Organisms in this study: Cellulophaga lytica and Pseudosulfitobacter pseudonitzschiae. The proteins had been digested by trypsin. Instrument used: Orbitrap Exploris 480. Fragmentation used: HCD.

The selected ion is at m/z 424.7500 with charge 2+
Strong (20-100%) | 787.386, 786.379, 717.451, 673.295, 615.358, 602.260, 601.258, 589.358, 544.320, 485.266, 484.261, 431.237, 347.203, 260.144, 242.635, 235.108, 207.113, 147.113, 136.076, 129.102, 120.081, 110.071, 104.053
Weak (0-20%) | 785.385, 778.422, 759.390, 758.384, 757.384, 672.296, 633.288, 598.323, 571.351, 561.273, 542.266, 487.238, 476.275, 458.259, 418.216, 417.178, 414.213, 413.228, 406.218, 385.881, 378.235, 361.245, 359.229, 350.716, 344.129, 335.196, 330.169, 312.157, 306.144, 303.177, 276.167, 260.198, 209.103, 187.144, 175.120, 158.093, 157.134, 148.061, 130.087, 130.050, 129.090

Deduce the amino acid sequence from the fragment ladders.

Precursor m/z 424.7500, charge 2+, neutral mass 847.485 Da.

y fragments, read from the C-terminus, starting with one water and one proton (19.018):
y1 147.113: +128.095 = K
y2 260.198: +113.085 = L/I
y3 361.245: +101.047 = T
y4 476.275: +115.030 = D
y5 589.358: +113.083 = L/I
y6 717.451: +128.093 = K
Remainder from the last y ion to MH+: 131.04 = M

With a calculated mass of 847.484 Da, MKIDTIK is the matched peptide. The ladders do not distinguish L from I.

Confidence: very strong
Matched peaks: 147.113 (y1+), 260.198 (y2+), 361.245 (y3+), 476.275 (y4+), 589.358 (y5+), 717.451 (y6+), 359.229 (y6++), 260.144 (b2+), 129.102 (y1-H2O+), 130.087 (y1-NH3+), 458.259 (y4-H2O+), 571.351 (y5-H2O+), 350.716 (y6-NH3++), 312.157 (internal-IDT-H2O), 330.169 (internal-IDT), 104.053 (M immonium)
Likely interfering peptide: AYAIQAGR, charge 2, m/z 425.23; its peaks: 175.120 (y1+), 235.108 (b2+), 303.177 (y3+), 306.144 (b3+), 431.237 (y4+), 544.320 (y5+), 615.358 (y6+), 778.422 (y7+)